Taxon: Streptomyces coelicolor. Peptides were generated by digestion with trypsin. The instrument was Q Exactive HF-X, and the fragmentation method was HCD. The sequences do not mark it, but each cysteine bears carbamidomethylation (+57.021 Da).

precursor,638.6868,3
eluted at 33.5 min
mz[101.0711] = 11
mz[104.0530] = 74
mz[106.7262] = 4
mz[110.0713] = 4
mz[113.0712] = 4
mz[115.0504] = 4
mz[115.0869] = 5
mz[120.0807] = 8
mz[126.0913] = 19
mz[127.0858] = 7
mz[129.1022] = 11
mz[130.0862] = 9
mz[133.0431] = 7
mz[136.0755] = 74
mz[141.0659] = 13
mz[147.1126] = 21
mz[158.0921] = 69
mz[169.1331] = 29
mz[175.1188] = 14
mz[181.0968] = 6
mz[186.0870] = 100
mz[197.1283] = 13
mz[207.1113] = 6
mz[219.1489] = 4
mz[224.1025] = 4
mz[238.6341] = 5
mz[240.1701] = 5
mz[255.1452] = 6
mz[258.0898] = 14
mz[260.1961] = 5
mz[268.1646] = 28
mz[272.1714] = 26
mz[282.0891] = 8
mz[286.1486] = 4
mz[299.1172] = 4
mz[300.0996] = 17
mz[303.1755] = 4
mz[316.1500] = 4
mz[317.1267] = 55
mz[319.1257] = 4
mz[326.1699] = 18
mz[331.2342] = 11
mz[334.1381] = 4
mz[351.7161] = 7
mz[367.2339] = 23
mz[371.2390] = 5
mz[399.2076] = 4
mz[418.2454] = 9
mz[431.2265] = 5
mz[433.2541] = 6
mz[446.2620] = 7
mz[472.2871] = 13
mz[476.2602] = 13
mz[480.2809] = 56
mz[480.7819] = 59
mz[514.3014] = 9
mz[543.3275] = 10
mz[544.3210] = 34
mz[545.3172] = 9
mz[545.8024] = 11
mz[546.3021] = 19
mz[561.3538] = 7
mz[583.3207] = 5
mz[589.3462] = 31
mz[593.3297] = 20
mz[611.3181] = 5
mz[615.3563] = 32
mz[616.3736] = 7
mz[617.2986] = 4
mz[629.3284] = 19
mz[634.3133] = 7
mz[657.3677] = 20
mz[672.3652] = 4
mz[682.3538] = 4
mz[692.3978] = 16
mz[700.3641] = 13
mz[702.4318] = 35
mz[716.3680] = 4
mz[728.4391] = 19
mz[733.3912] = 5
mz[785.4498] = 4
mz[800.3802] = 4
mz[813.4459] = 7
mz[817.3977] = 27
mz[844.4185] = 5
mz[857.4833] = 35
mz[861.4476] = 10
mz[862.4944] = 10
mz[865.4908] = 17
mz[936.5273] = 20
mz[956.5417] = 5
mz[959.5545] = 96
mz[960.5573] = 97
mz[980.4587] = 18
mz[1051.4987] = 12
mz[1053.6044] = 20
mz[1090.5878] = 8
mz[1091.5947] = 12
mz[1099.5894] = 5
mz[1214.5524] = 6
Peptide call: VFK[Carbamyl]SEVQPVEIAGALQR
Chance of being right: 60%
Other candidates: [Carbamyl]-VFKSEVQPVEIAGALQR, 25%
Protein: FHA domain-containing protein (SCO3843, Q9XA21); Taxon: Streptomyces coelicolor; Precursor neutral mass: 1913.039 Da
Peak identities, assuming the first:
175.1188 → y1
303.1755 → y2
544.3210 → y5
615.3563 → y6
728.4391 → y7
857.4833 → y8
956.5417 → y9
1053.6044 → y10
418.2454 → b3
634.3133 → b5
733.3912 → b6
861.4476 → b7
431.2265 → b7++
158.0921 → y1-NH3
286.1486 → y2-NH3
617.2986 → b5-NH3
716.3680 → b6-NH3
844.4185 → b7-NH3
219.1489 → a2
101.0711 → imm Q
120.0807 → imm F